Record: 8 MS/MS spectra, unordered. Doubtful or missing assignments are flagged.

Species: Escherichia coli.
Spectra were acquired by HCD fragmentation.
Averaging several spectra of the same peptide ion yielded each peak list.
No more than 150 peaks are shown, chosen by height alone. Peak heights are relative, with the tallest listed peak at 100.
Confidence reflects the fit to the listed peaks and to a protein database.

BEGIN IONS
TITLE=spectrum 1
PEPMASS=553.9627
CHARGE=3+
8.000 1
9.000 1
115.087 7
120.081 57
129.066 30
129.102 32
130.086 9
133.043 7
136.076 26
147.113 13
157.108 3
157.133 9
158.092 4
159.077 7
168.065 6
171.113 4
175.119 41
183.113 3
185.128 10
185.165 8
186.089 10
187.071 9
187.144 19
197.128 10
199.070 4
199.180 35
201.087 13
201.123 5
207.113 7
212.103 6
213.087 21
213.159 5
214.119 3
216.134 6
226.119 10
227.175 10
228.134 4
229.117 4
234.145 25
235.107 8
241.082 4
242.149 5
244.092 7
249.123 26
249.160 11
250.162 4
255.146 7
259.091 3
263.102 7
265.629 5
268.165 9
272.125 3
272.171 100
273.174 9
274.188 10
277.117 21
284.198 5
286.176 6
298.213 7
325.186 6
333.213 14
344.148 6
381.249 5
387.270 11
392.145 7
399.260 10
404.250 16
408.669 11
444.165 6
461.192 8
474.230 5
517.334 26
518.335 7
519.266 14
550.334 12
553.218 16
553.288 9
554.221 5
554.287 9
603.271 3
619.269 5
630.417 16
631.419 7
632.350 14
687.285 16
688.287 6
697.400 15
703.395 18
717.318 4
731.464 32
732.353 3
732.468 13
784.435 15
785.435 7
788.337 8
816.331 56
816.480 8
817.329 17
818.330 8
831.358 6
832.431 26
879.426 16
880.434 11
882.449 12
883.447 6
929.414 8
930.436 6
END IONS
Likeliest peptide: C(cam)GRSPEEITLLAVSK [very strong]
Order not shown by the fragments: C1-S4, P5-E6
Marked peaks: 129.102 (y1-H2O) | 130.086 (y1-NH3) | 133.043 (a1) | 147.113 (y1) | 216.134 (y2-H2O) | 234.145 (y2) | 284.198 (internal LAV) | 298.213 (internal LLA) | 333.213 (y3) | 344.148 (b6(2+)) | 399.260 (internal TLLA) | 404.250 (y4) | 408.669 (b7(2+)) | 444.165 (b4-NH3) | 461.192 (b4) | 517.334 (y5) | 518.335 (y5 isotope) | 630.417 (y6) | 631.419 (y6 isotope) | 687.285 (b6) | 688.287 (b6 isotope) | 731.464 (y7) | 732.468 (y7 isotope) | 788.337 (a7) | 816.331 (b7) | 817.329 (b7 isotope) | 818.330 (b7 2nd isotope) | 929.414 (b8)

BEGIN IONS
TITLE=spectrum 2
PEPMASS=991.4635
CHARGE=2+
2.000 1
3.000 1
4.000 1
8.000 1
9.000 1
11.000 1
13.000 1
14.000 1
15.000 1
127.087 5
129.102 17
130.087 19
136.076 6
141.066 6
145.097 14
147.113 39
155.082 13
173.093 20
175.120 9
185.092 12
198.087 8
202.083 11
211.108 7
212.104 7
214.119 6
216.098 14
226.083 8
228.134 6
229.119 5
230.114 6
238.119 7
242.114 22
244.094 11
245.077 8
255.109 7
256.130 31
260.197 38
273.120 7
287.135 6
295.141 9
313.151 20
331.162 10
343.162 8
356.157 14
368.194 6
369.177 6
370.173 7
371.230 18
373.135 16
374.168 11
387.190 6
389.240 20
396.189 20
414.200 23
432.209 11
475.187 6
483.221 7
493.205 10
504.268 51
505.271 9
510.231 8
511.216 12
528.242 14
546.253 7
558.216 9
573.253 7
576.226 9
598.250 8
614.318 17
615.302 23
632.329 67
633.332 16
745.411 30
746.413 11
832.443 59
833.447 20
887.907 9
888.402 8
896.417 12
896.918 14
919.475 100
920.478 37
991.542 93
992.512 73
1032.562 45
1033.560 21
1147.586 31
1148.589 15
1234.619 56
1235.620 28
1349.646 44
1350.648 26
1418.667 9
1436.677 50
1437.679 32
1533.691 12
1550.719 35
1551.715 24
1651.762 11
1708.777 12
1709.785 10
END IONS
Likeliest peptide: ATTGTNSDSDLSSIQDEIK [very strong]
Order not shown by the fragments: A1-T2
Marked peaks: 129.102 (y1-H2O) | 130.087 (y1-NH3) | 145.097 (a2) | 147.113 (y1) | 155.082 (b2-H2O) | 173.093 (b2) | 198.087 (internal TN-H2O) | 202.083 (internal NS) | 216.098 (internal TN) | 229.119 (internal DL) | 244.094 (internal QD) | 245.077 (internal DE) | 255.109 (internal GTN-H2O) | 256.130 (b3-H2O) | 260.197 (y2) | 273.120 (internal GTN) | 313.151 (b4-H2O) | 331.162 (b4) | 371.230 (y3-H2O) | 373.135 (internal QDE) | 374.168 (internal TGTN) | 389.240 (y3) | 414.200 (b5-H2O) | 432.209 (b5) | 504.268 (y4) | 505.271 (y4 isotope) | 528.242 (b6-H2O) | 546.253 (b6) | 614.318 (y5-H2O) | 615.302 (y5-NH3) | 632.329 (y5) | 633.332 (y5 isotope) | 745.411 (y6) | 746.413 (y6 isotope) | 832.443 (y7) | 833.447 (y7 isotope) | 896.417 (y17-H2O(2+)) | 896.918 (y17-H2O(2+) isotope) | 919.475 (y8) | 920.478 (y8 isotope) | 1032.562 (y9) | 1033.560 (y9 isotope) | 1147.586 (y10) | 1148.589 (y10 isotope) | 1234.619 (y11) | 1235.620 (y11 isotope) | 1349.646 (y12) | 1350.648 (y12 isotope) | 1418.667 (y13-H2O) | 1436.677 (y13) | 1437.679 (y13 isotope) | 1533.691 (y14-NH3) | 1550.719 (y14) | 1551.715 (y14 isotope) | 1651.762 (y15) | 1708.777 (y16) | 1709.785 (y16 isotope)

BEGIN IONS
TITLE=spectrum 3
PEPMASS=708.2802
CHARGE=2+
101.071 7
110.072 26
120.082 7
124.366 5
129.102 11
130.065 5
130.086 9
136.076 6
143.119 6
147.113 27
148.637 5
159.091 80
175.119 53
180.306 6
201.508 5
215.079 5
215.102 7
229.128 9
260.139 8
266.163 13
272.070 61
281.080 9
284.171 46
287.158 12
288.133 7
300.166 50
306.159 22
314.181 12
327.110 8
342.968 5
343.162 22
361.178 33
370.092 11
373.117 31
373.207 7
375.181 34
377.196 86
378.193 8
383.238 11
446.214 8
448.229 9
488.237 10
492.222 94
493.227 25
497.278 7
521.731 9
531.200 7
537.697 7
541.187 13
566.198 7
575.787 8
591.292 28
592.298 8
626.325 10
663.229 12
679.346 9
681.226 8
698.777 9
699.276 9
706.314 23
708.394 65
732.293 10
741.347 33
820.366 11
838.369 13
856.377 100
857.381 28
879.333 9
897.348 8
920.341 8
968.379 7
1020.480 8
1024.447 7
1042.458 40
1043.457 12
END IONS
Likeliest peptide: C(pyrocam)Q(deam)TWDDENVHK [very strong]
Order not shown by the fragments: C1-T3
Marked peaks: 110.072 (immonium H) | 129.102 (y1-H2O) | 130.086 (y1-NH3) | 147.113 (y1) | 159.091 (immonium W) | 266.163 (y2-H2O) | 284.171 (y2) | 343.162 (internal ENV) | 383.238 (y3) | 497.278 (y4) | 521.731 (y8(2+)) | 626.325 (y5) | 699.276 (precursor-H2O(2+)) | 741.347 (y6) | 838.369 (y7-H2O) | 856.377 (y7) | 857.381 (y7 isotope) | 1024.447 (y8-H2O) | 1042.458 (y8) | 1043.457 (y8 isotope)

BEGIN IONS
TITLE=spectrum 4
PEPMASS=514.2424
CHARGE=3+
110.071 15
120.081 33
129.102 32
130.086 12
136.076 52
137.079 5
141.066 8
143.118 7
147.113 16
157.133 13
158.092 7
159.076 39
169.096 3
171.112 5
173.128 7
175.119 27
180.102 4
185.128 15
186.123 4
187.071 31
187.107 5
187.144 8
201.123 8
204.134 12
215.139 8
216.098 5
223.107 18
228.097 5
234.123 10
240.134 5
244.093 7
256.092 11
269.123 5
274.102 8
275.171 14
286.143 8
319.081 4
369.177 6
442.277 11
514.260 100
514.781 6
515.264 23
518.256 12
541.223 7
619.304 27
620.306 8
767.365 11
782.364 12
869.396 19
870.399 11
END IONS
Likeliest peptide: DAVN(deam)GTISYTNEAGK [very strong]
Order not shown by the fragments: D1-A2, V3-I7, N11-E12
Marked peaks: 129.102 (y1-H2O) | 130.086 (y1-NH3) | 136.076 (immonium Y) | 137.079 (immonium Y isotope) | 143.118 (internal AV-CO) | 147.113 (y1) | 159.076 (a2) | 171.112 (internal AV) | 173.128 (internal IS-CO) | 186.123 (y2-H2O) | 187.071 (b2) | 187.107 (y2-NH3) | 187.144 (internal TI-CO) | 201.123 (internal IS) | 204.134 (y2) | 215.139 (internal TI) | 216.098 (internal TN) | 244.093 (internal NE) | 256.092 (internal N(deam)GT-H2O) | 274.102 (internal N(deam)GT) | 275.171 (y3) | 286.143 (internal AVN(deam)) | 518.256 (y5) | 541.223 (b6-H2O) | 619.304 (y6) | 620.306 (y6 isotope) | 782.364 (y7) | 869.396 (y8) | 870.399 (y8 isotope)

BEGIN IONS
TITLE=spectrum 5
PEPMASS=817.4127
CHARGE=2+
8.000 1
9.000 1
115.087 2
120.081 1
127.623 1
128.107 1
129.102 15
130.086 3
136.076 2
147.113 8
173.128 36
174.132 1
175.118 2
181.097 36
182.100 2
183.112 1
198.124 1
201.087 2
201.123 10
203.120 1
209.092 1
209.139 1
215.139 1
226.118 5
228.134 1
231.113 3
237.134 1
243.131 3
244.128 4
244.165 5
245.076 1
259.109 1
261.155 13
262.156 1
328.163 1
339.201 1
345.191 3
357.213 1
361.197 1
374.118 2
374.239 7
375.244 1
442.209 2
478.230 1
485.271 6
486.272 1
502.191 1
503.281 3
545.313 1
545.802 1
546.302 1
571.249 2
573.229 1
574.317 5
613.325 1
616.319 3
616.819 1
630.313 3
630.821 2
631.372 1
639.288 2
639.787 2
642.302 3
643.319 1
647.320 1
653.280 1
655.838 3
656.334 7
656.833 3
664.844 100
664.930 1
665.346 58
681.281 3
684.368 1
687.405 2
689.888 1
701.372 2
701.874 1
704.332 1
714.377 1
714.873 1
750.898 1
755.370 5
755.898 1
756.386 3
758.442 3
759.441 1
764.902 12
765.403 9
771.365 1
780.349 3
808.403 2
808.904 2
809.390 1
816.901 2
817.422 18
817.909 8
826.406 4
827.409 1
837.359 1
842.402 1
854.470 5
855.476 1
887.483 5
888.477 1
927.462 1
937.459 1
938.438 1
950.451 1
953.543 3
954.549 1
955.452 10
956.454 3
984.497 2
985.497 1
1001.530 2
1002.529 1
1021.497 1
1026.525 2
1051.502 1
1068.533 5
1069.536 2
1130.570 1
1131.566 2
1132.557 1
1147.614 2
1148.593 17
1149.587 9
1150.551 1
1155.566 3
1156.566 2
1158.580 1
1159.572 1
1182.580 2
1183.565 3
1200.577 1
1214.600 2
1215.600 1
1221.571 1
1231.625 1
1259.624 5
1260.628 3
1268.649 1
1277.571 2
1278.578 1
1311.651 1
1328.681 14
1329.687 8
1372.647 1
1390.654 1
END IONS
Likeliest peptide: DEELGHVGLAQPGSPK [strong]
Order not shown by the fragments: D1-E2, G8-L9, P12-S14
Marked peaks: 129.102 (y1-H2O) | 130.086 (y1-NH3) | 147.113 (y1) | 244.165 (y2) | 245.076 (b2) | 374.118 (b3) | 485.271 (y5) | 486.272 (y5 isotope) | 545.802 (y11(2+)) | 546.302 (y11(2+) isotope) | 574.317 (y12(2+)) | 613.325 (y6) | 653.280 (a6) | 681.281 (b6) | 684.368 (y7) | 750.898 (y15-H2O(2+)) | 780.349 (b7) | 808.403 (precursor-H2O(2+)) | 808.904 (precursor-H2O(2+) isotope) | 854.470 (y9) | 855.476 (y9 isotope) | 950.451 (b9) | 953.543 (y10) | 954.549 (y10 isotope) | 1021.497 (b10) | 1147.614 (y12) | 1372.647 (b14-H2O) | 1390.654 (b14)

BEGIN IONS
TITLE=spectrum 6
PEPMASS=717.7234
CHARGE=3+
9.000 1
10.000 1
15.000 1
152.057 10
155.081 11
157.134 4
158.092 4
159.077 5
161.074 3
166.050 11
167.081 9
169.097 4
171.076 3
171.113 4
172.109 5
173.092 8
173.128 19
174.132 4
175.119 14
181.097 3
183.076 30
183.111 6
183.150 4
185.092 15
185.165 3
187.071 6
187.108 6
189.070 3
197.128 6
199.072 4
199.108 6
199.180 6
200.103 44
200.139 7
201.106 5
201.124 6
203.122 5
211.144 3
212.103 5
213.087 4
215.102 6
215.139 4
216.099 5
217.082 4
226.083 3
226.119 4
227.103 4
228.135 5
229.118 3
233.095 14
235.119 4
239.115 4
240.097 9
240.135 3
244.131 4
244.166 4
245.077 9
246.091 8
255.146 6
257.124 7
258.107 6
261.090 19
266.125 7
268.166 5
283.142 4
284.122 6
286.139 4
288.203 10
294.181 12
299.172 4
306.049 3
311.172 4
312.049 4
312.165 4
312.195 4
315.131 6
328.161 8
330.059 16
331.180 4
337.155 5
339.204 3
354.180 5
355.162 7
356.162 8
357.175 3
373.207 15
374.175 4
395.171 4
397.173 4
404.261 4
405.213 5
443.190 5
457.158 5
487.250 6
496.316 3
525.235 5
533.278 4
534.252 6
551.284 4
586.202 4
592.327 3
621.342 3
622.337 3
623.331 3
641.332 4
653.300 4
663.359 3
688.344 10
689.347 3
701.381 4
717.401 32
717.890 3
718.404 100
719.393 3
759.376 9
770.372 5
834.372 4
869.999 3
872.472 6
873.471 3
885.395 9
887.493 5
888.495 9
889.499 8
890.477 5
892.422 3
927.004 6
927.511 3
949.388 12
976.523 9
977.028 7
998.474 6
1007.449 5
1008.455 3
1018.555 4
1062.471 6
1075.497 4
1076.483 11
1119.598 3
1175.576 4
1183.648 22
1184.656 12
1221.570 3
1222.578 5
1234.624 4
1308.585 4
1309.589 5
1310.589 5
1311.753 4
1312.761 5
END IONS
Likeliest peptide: AQVDAQQVKPTILAHQEFK [very strong]
Order not shown by the fragments: A1-Q2, D4-V8, T11-I12, Q16-E17, F18-K19
Marked peaks: 172.109 (a2) | 183.076 (b2-NH3) | 200.103 (b2) | 201.106 (b2 isotope) | 286.139 (internal VDA) | 294.181 (y2) | 299.172 (b3) | 312.195 (internal PTI) | 315.131 (internal DAQ) | 328.161 (internal AQQ) | 395.171 (internal HQE) | 397.173 (b4-NH3) | 405.213 (y3-H2O) | 443.190 (internal DAQQ) | 496.316 (internal PTILA) | 533.278 (b10(2+)) | 534.252 (y4-NH3) | 551.284 (y4) | 592.327 (y10(2+)) | 688.344 (y5) | 689.347 (y5 isotope) | 759.376 (y6) | 872.472 (y7) | 873.471 (y7 isotope) | 927.004 (y16(2+)) | 927.511 (y16(2+) isotope) | 976.523 (y17(2+)) | 977.028 (y17(2+) isotope) | 1183.648 (y10) | 1184.656 (y10 isotope) | 1311.753 (y11) | 1312.761 (y11 isotope)

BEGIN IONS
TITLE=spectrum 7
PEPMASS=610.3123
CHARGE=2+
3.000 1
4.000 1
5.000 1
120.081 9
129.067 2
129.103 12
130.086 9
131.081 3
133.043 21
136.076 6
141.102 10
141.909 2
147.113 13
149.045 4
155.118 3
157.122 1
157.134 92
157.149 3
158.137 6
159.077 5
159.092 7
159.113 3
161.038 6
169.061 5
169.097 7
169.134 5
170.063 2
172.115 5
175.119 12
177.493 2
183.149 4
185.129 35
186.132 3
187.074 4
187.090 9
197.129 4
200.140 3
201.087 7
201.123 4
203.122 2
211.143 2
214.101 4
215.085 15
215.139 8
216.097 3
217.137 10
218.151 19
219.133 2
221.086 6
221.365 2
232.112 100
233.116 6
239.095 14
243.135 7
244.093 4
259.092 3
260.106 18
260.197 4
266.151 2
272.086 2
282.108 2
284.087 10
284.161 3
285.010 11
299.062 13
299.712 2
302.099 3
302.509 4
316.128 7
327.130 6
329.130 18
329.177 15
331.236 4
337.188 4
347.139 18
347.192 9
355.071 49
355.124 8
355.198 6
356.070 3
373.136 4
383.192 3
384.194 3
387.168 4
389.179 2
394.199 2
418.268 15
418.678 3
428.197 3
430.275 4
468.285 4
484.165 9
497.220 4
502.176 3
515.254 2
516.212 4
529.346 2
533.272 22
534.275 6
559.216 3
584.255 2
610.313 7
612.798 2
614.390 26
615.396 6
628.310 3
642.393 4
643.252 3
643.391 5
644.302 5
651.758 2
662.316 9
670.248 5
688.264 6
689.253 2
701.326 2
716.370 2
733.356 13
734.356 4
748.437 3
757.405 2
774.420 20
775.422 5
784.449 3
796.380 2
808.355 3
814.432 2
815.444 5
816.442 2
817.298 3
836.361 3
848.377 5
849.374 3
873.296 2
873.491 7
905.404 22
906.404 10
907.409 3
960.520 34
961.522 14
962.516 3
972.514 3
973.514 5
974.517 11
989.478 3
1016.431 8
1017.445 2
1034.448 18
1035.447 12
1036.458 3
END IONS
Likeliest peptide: C(cam)VSVC(cam)PVSALK [very strong]
Order not shown by the fragments: C1-V2, P6-V7
Marked peaks: 129.103 (y1-H2O) | 130.086 (y1-NH3) | 133.043 (a1) | 147.113 (y1) | 232.112 (a2) | 233.116 (a2 isotope) | 260.106 (b2) | 260.197 (y2) | 266.151 (internal PVS-H2O) | 284.161 (internal PVS) | 329.130 (b3-H2O) | 331.236 (y3) | 347.139 (b3) | 355.198 (internal PVSA) | 418.268 (y4) | 428.197 (b4-H2O) | 468.285 (internal PVSAL) | 610.313 (precursor(2+)) | 614.390 (y6) | 615.396 (y6 isotope) | 774.420 (y7) | 775.422 (y7 isotope) | 873.491 (y8) | 960.520 (y9) | 961.522 (y9 isotope) | 962.516 (y9 2nd isotope)

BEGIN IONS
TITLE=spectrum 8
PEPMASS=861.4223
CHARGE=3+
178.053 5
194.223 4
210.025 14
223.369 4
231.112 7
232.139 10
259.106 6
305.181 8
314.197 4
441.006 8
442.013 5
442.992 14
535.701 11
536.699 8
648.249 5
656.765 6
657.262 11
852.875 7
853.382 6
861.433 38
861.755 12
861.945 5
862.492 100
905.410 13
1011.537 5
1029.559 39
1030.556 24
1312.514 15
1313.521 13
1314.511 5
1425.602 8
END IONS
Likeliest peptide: C(pyrocam)REHGMMANIEIKPTTGTGPLTGK [weak]
Marked peaks: 305.181 (y3) | 535.701 (b9(2+)) | 648.249 (b11-NH3(2+)) | 656.765 (b11(2+)) | 861.433 (precursor(3+)) | 861.755 (precursor(3+) isotope) | 1011.537 (y11-H2O) | 1029.559 (y11) | 1030.556 (y11 isotope) | 1312.514 (b11) | 1313.521 (b11 isotope) | 1314.511 (b11 2nd isotope) | 1425.602 (b12)